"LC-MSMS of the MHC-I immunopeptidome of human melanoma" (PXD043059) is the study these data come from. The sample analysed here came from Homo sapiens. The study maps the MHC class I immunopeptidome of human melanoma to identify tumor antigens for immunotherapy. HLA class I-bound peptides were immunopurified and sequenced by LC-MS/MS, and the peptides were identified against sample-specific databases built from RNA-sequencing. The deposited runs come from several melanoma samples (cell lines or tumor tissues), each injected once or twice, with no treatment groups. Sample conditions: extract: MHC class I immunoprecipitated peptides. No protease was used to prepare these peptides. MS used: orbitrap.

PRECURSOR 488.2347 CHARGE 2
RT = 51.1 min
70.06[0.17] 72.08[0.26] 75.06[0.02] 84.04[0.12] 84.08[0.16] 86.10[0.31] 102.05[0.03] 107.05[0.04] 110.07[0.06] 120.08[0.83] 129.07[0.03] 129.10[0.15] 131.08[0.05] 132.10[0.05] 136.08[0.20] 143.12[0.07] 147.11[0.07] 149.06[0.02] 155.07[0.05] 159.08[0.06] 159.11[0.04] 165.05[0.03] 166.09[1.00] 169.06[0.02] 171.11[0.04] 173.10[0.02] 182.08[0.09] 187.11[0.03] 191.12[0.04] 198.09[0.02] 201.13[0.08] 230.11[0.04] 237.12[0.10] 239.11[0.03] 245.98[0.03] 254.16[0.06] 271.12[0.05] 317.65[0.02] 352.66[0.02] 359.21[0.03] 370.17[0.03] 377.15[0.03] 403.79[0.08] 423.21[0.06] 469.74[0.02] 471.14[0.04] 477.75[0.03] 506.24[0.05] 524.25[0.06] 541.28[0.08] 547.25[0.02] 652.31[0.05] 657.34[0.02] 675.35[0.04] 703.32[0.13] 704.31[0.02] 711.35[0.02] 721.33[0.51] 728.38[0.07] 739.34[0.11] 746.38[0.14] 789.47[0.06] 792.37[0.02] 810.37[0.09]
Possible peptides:
  KFM(+15.99)TQSAF	98%
Modified residues: oxidation on M3 | Formula: C44H66N10O13S | Calculated mass: 974.4532 Da | Cleavages seen: 5 of 7 | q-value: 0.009 | Taxon: Homo sapiens | Neutral mass: 974.455 Da | Residues whose order the peaks leave open: K1-M3
Peak labels:
- y1, 166.09
- Imm-F, 120.08
- b6-H2O, 721.33
- Imm-K-NH3, 84.08
- b7-CH4SO, 746.38
- Imm-Q-NH3, 84.04
- b6, 739.34
- y2, 237.12
- b7, 810.37
- b3, 423.21
- internal-SA, 159.08
- b4, 524.25
- b5, 652.31
- b4-H2O, 506.24
- internal-SA-CO, 131.08
- b6-CH4SO, 675.35
- internal-TQ, 230.11
- internal-M(+15.99)TQ, 377.15
- b3-CH4SO, 359.21
- b6(2+), 370.17
- a6, 711.35
- b5-H2O(2+), 317.65
- b7-H2O, 792.37